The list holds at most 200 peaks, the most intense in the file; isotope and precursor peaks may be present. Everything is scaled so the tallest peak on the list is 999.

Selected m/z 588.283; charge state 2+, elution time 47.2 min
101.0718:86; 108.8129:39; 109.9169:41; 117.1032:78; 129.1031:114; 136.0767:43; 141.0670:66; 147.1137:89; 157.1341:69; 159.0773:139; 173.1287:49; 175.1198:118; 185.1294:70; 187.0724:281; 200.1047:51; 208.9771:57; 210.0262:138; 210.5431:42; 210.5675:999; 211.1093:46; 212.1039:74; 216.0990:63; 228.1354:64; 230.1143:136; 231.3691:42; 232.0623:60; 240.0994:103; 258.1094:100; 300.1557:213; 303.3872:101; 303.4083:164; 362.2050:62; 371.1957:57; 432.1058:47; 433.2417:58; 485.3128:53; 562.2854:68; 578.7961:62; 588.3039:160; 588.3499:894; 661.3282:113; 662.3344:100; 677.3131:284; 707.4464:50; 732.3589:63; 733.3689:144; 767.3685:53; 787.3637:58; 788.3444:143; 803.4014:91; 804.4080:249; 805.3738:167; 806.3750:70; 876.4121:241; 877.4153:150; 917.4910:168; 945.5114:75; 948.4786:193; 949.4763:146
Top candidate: GELAQDEANTK - confident
Modified residues: none
Formula: C47H78N14O21
Calculated mass: 1174.5466 Da
Backbone bonds with an ion: 8 of 10
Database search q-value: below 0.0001
Protein match: ATP synthase subunit gamma, mitochondrial (ATPsyngamma, O01666)
Position in protein: 118-128
Organism: Drosophila melanogaster
Neutral mass: 1174.551 Da
Residues whose order the peaks leave open: G1-E2, N9-T10
Assignments: 101.0718 = immonium Q; 129.1031 = y1-18; 147.1137 = y1; 159.0773 = a2; 187.0724 = b2; 300.1557 = b3; 362.2050 = y3; 371.1957 = b4; 433.2417 = y4; 562.2854 = y5; 677.3131 = y6; 787.3637 = y7-18; 788.3444 = y7-17; 805.3738 = y7; 806.3750 = y7 M+1; 876.4121 = y8; 877.4153 = y8 M+1

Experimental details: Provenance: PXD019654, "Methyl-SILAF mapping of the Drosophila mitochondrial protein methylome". Organism: Drosophila melanogaster. The protease here was trypsin. The data were collected using HCD fragmentation.